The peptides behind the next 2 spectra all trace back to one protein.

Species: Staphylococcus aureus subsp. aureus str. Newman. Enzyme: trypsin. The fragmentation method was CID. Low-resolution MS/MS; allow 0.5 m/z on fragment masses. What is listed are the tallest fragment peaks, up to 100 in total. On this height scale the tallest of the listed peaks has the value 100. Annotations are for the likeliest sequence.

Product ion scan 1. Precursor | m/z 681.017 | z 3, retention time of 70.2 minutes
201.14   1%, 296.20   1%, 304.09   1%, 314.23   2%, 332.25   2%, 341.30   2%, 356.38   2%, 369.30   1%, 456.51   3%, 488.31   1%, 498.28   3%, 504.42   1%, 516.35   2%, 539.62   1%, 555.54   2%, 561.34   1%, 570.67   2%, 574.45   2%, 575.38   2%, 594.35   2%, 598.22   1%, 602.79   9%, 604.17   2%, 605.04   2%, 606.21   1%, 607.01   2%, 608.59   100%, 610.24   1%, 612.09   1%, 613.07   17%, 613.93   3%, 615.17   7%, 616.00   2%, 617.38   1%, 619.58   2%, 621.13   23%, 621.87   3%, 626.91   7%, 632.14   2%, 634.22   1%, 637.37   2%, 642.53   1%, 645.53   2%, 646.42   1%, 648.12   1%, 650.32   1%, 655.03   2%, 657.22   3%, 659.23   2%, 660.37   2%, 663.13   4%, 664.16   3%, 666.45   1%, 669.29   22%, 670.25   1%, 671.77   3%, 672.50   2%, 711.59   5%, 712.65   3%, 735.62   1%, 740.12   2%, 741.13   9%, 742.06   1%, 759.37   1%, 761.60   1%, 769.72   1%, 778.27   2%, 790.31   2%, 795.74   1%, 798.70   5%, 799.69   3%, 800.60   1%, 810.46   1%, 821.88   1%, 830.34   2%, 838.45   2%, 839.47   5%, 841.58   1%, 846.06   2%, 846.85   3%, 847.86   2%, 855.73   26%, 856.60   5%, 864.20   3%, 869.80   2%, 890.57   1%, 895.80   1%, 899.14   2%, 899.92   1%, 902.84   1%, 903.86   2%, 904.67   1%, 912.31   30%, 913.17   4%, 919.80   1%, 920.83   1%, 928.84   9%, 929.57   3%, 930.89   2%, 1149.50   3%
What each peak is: 574.45 (y5), 711.59 (y6 +H), 456.51 (y8²⁺ +TV), 613.07 (y11²⁺ +PTD), 741.13 (y14²⁺ +GAK), 798.70 (y15²⁺ +D), 855.73 (y16²⁺ +N), 912.31 (y17²⁺ +L), 608.59 (y17³⁺), 332.25 (b2 +W[Dioxidation]L)
Sequence: W[Dioxidation]LNDGAKPTDTVHNILSK [probable, 90%]

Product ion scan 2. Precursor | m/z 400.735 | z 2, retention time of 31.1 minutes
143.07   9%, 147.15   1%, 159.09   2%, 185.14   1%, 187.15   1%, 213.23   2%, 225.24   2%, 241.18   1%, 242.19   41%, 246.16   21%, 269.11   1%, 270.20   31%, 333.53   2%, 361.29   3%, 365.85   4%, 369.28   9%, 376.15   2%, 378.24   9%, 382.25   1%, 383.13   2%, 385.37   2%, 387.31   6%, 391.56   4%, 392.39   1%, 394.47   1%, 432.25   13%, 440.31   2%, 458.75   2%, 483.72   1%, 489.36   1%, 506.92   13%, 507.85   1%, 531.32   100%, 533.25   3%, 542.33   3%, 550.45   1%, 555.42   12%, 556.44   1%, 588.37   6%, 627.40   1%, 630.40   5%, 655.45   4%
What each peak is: 246.16 (y2 +AR), 361.29 (y3 +D), 432.25 (y4 +A), 531.32 (y5 +V), 630.40 (y6 +V), 270.20 (b2 +[Carbamidomethyl]-IV), 369.28 (b3 +V), 440.31 (b4 +A), 555.42 (b5 +D), 143.07 (a1), 242.19 (a2), 556.44 (b5+i)
Sequence: [Carbamidomethyl]-IVVADAR [probable, 85%]

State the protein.
Small ribosomal subunit protein bS16 (rpsP, A6QGD8).

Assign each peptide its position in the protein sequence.
IVVADAR (20-26), WLNDGAKPTDTVHNILSK (60-77).

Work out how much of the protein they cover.
Coverage by residue: 25 of 91 (27%).